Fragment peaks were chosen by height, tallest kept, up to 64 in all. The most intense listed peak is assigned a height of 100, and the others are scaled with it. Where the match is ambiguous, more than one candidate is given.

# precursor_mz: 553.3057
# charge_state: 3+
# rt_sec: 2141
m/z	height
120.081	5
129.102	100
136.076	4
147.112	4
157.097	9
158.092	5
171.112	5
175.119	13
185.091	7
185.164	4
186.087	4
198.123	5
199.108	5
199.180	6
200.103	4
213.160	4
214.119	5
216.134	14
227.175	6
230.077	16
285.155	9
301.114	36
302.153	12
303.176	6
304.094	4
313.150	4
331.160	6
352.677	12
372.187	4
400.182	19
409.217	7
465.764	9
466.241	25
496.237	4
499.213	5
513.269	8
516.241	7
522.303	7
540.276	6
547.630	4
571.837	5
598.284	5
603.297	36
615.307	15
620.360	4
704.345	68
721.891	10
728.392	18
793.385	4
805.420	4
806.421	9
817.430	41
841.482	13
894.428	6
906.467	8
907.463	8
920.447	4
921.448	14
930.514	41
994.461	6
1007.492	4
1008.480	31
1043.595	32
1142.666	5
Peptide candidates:
1) SKDNAVILITHYQR, 0.99
PTMs: none; Formula: C73H120N22O22; Monoisotopic mass: 1656.8948 Da; Error: +0.3 ppm; From protein: Fe-S cluster assembly ATP-binding protein (SAMN05192540_1273, A0A1H4LDJ5); Residues: 193-206
Labelled peaks: Imm-Y 136.076 | y1-NH3 158.092 | internal AV 171.112 | y1 175.119 | internal VI-CO 185.164 | internal NA 186.087 | b2-H2O 198.123 | b2-NH3 199.108 | internal IL-CO 199.180 | internal VI 213.160 | b2 216.134 | internal IL 227.175 | internal DN 230.077 | internal NAV 285.155 | internal DNA 301.114 | y4 2+ 302.153 | y2 303.176 | b3-H2O 313.150 | b3 331.160 | y5 2+ 352.677 | internal DNAV 400.182 | y6 2+ 409.217 | y7 2+ 465.764 | y3 466.241 | b5-NH3 499.213 | b5 516.241 | y8 2+ 522.303 | parent-NH3 3+ 547.630 | y9 2+ 571.837 | b6-NH3 598.284 | y4 603.297 | b6 615.307 | y5 704.345 | y12 2+ 721.891 | b7 728.392 | y6 817.430 | b8 841.482 | y7 930.514 | y8 1043.595 | y9 1142.666

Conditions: Sample organism: Maribacter sp. MAR_2009_72. Sample details: strain: MAR_2009_72 (DSM 29384); material: cells; medium: HaHa_100V with 0.3 g/L casamino acids; treatment: galactose; dose: 2 g/L; time: harvest at OD600 0.25. Proteolytic enzyme: trypsin. MS2 spectra: HCD, acquired on Q Exactive HF.